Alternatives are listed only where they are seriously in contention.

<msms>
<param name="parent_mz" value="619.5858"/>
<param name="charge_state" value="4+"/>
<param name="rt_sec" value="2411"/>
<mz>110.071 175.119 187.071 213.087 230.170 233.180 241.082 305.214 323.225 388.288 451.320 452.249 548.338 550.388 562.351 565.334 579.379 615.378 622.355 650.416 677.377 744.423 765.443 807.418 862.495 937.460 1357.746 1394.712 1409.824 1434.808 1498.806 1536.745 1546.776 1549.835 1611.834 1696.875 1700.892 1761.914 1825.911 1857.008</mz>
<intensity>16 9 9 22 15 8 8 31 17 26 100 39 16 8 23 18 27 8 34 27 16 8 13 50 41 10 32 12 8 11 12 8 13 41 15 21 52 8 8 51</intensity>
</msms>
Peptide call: [+304.2071]-M[+15.9949]LGGEEEK[+304.2071]DPDAQK[+304.2071]
Assignment confidence: 99%
Mods: a TMTpro tag on the N-terminus, oxidation on M1, a TMTpro tag on K8 and a TMTpro tag on K14; Intensity explained: 65%; Bonds covered: 11 of 13; Order not fixed by the main ion series: G4-E6
Fragment annotation: 451.320 y1, 807.418 b9(2+), 862.495 y5, 1549.835 b9-CH4SO, 452.249 b1, 622.355 b3, 305.214 intact tag, 579.379 y2, 650.416 y3, 562.351 y2-NH3, 213.087 int. DP, 565.334 b2, 548.338 int. K[+304.2071]D, 677.377 int. EK[+304.2071]D, 765.443 y4, 1498.806 b8, 1434.808 b8-CH4SO, 937.460 b6, 187.071 int. GE, 1409.824 y7, 1825.911 b11, 615.378 b4-CH4SO, 744.423 b5-CH4SO, 1761.914 b11-CH4SO

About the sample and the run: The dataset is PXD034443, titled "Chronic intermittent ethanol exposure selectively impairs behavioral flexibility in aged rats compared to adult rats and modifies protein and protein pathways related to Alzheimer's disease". Biological source: Rattus norvegicus. Recorded for this sample: material: hippocampus; time: young adult (8 weeks old at start); tmt mix: ethanol gavage and water gavage rats; fraction: 18. The digest was prepared with trypsin. Spectra were acquired on Q Exactive HF.